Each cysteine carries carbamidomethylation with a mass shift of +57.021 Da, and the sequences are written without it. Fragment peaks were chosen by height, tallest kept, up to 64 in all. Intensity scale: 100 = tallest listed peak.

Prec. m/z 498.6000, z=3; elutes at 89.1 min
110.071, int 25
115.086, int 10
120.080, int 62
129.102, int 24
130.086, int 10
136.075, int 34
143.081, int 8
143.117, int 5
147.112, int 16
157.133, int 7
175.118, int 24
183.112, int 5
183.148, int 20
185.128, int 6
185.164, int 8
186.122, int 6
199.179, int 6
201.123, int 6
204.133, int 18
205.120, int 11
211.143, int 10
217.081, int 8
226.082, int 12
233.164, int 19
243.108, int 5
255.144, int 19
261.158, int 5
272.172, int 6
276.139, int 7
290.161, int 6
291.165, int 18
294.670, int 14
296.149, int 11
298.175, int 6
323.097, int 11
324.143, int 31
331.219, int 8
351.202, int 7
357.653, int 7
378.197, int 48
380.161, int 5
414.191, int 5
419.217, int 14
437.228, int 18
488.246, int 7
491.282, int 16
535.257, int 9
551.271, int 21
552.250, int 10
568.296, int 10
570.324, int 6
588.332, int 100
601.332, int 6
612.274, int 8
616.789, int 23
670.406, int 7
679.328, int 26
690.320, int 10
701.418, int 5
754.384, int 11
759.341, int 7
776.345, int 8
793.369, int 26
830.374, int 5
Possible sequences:
- HWLNQNLPISSGK | 0.99
PTMs: none
Molecular formula: C67H104N20O19
Precursor error: -0.3 ppm
Protein's organism: Mus musculus
Measured neutral mass: 1492.778 Da
What each peak is:
110.071 H immonium
129.102 y_1-H2O
130.086 y_1-NH3
147.112 y_1
183.112 internal IS-H2O
183.148 internal LP-CO
186.122 y_2-H2O
201.123 internal IS
204.133 y_2
211.143 internal LP
243.108 internal NQ
276.139 b_4(2+)
291.165 y_3
294.670 y_6(2+)
296.149 a_2
298.175 internal PIS
324.143 b_2
378.197 y_4
419.217 b_3-H2O
437.228 b_3
491.282 y_5
551.271 b_4
570.324 y_6-H2O
588.332 y_6
679.328 b_5
701.418 y_7
776.345 b_6-NH3
793.369 b_6

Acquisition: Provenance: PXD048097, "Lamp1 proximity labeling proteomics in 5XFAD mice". The sample originates from Mus musculus. Conditions of this sample: treatment: proximity labeling with Lamp1 bait. Protein digestion was performed with trypsin. Fragmentation: HCD; instrument: Q Exactive.